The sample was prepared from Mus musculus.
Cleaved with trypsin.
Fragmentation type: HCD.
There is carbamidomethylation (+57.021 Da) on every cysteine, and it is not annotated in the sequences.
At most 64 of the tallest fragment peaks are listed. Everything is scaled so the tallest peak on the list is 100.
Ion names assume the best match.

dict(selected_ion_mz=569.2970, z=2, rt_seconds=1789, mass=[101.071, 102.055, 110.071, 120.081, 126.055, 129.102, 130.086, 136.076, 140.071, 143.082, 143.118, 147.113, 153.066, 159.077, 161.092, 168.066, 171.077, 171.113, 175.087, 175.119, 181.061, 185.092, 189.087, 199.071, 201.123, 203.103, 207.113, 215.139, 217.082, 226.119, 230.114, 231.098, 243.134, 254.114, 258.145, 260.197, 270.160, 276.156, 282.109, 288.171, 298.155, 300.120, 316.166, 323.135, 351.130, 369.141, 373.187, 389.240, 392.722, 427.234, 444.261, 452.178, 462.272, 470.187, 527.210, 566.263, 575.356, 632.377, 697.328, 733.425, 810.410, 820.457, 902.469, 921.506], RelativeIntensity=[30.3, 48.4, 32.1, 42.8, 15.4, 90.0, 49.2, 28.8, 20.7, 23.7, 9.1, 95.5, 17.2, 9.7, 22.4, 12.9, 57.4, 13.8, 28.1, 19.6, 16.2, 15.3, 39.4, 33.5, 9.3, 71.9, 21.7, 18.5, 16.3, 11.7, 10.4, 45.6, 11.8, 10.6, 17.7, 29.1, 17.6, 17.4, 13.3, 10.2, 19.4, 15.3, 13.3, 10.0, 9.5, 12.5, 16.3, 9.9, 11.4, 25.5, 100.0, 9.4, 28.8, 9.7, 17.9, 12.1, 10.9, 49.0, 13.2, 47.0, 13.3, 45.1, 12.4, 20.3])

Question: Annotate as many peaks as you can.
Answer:
- y3-H2O, 444.261
- y1, 147.113
- y1-H2O, 129.102
- y1-NH3, 130.086
- y5, 632.377
- a1, 102.055
- y6, 733.425
- y7, 820.457
- a2, 189.087
- b2-H2O, 199.071
- y2, 260.197
- y3, 462.272
- y8, 921.506
- GIW[+15.9949] internal, 373.187
- b2, 217.082
- b3-H2O, 300.120
- y4, 575.356

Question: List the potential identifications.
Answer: {"ESTSTGIW[+15.9949]LK": 0.90}

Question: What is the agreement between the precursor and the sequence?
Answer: The calculated value is m/z 569.2930, and the resulting error is +7.1 ppm.

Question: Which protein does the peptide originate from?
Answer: Macrophage colony-stimulating factor 1 receptor (Csf1r, P09581), residues 185 to 194.

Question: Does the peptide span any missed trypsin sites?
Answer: No, none.

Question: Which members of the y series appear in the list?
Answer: y1, y2, y3, y4, y5, y6, y7 and y8.